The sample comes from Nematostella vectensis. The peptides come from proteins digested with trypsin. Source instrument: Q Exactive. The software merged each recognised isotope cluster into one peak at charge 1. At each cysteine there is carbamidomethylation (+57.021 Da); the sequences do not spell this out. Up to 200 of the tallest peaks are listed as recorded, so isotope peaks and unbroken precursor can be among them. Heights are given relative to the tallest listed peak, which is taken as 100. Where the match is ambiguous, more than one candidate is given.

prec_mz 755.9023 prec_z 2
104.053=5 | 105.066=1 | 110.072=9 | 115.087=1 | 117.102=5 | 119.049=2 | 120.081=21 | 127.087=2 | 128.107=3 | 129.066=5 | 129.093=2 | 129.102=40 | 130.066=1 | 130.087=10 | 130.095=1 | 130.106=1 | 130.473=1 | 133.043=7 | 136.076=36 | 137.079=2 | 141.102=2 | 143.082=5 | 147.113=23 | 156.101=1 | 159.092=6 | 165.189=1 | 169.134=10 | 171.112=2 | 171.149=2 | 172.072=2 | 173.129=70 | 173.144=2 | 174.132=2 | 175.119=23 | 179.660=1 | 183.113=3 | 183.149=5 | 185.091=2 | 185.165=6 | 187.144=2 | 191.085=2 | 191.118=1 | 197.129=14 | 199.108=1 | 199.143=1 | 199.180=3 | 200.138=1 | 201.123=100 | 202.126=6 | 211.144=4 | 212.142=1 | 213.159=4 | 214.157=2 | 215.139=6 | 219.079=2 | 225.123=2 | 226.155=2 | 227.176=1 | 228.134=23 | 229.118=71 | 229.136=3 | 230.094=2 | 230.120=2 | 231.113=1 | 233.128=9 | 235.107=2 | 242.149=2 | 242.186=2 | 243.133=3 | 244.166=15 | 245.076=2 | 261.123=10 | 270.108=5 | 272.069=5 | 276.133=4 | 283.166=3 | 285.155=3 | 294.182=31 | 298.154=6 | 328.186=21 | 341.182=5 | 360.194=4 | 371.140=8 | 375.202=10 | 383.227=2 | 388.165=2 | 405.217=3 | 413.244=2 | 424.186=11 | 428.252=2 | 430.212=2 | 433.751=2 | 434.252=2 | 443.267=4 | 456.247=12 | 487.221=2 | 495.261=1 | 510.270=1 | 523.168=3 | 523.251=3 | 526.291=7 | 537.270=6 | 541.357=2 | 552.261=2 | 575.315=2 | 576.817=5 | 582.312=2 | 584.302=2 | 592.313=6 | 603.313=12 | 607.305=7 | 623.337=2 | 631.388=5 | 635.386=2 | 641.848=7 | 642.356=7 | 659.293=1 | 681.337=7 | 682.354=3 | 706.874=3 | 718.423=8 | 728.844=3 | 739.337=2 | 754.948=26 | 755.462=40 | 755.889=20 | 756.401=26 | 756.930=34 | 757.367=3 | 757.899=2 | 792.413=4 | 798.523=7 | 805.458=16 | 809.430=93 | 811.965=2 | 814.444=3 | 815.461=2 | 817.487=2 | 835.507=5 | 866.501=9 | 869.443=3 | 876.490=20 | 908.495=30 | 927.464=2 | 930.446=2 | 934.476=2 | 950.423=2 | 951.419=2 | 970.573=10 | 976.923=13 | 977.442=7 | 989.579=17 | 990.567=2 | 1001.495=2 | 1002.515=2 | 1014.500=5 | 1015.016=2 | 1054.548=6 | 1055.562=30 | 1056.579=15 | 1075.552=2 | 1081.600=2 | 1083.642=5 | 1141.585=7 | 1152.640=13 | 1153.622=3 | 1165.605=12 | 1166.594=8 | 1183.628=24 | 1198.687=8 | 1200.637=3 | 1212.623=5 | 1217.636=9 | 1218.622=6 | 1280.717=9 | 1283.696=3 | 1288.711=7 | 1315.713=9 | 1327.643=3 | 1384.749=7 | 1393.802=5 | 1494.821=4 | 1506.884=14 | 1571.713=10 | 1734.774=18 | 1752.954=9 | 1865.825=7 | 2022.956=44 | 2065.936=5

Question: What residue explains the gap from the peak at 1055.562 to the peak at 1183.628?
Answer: Observed 128.066, residue mass 128.059, matched to glutamine (Q).

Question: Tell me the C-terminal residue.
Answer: Lysine [K].

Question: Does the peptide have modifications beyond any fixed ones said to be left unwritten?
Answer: None.

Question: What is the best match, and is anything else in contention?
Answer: DIVQFVPFRDFK
Est. probability: 90%

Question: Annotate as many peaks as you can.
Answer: 147.113 y1 | 294.182 y2 | 809.430 y6 | 405.217 y6 2+ | 908.495 y7 | 1055.562 y8 | 1183.628 y9 | 592.313 y9 2+ | 641.848 y10 2+ | 229.118 b2 | 328.186 b3 | 456.247 b4 | 603.313 b5 | 1217.636 b10 | 129.102 y1-H2O | 130.087 y1-NH3 | 792.413 y6-NH3 | 1165.605 y9-H2O | 1166.594 y9-NH3 | 201.123 a2 | 428.252 a4 | 575.315 a5 | 169.134 VP-CO internal | 185.165 IV-CO internal | 197.129 VP internal | 200.138 VQ-CO internal | 213.159 IV internal | 228.134 VQ internal | 276.133 QF internal | 375.202 VQF internal | 120.081 imm(F) | 202.126 a2 13C | 229.136 VQ internal 13C | 230.120 b2 13C | 642.356 y10 2+ 13C

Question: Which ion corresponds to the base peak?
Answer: The peak at m/z 201.123 belongs to a2, i.e. the first 2 residues (DI), charge 1+, minus CO.

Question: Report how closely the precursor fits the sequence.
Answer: Against the calculated m/z of 755.9063, the error is -5.3 ppm.

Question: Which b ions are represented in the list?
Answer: b2, b3, b4, b5 and b10.